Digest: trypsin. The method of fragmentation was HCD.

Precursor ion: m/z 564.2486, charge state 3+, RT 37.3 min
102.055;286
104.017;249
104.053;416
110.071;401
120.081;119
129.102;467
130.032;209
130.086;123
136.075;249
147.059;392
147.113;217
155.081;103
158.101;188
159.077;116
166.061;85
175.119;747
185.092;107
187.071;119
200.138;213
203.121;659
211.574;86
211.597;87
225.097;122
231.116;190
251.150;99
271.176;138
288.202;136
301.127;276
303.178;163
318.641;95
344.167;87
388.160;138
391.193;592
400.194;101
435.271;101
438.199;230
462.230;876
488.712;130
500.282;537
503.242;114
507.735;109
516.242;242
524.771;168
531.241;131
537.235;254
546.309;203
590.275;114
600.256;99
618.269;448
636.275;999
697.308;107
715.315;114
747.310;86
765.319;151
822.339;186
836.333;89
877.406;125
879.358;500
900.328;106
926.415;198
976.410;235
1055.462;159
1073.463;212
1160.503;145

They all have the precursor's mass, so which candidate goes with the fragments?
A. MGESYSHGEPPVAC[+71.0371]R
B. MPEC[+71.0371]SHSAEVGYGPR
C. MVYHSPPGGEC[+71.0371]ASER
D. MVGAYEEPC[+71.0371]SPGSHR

Select C (MVYHSPPGGEC[+71.0371]ASER).

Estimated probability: 90%
Fragment assignments: 102.055 = imm(E), 104.053 = imm(M), 110.071 = imm(H), 136.075 = imm(Y), 155.081 = int. PG, 159.077 = int. AS, 175.119 = y1, 185.092 = int. SP, 187.071 = int. GE, 203.121 = a2, 225.097 = int. HS, 231.116 = b2, 301.127 = int. YH, 318.641 = y5^2+, 388.160 = int. YHS, 391.193 = y3, 400.194 = int. VYH, 438.199 = int. PPGGE, 462.230 = y4, 488.712 = y9^2+, 503.242 = a4, 531.241 = b4, 537.235 = y10^2+, 590.275 = a5, 600.256 = b5-H2O, 618.269 = b5, 636.275 = y5, 697.308 = b6-H2O, 715.315 = b6, 747.310 = y6-H2O, 765.319 = y6, 822.339 = y7, 879.358 = y8, 926.415 = b9, 976.410 = y9, 1055.462 = b10, 1073.463 = y10, 1160.503 = y11